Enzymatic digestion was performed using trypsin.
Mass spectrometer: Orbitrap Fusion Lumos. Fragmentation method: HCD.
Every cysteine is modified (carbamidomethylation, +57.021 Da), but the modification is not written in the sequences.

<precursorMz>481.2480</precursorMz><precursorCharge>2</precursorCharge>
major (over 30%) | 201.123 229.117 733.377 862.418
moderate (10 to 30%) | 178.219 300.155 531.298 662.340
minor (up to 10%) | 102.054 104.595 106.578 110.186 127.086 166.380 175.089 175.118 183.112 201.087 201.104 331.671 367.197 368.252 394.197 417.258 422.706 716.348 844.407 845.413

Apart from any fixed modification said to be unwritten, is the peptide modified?
Yes, it bears a diglycine remnant of ubiquitin on K6.

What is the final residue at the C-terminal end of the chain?
R, arginine.

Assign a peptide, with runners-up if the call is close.
VEAMNK(gg)R, probability 99%

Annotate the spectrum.
* 175.118 = y1
* 417.258 = y2
* 531.298 = y3
* 662.340 = y4
* 331.671 = y4^2
* 733.377 = y5
* 367.197 = y5^2
* 862.418 = y6
* 229.117 = b2
* 300.155 = b3
* 394.197 = b6^2
* 716.348 = y5-NH3
* 844.407 = y6-H2O
* 422.706 = y6-H2O^2
* 201.123 = a2
* 201.087 = internal EA
* 102.054 = imm(E)
* 845.413 = y6-H2O iso1

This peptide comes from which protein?
X-ray repair cross-complementing protein 6 (XRCC6, P12956), residues 511 to 517.

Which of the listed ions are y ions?
y1, y2, y3, y4, y5 and y6.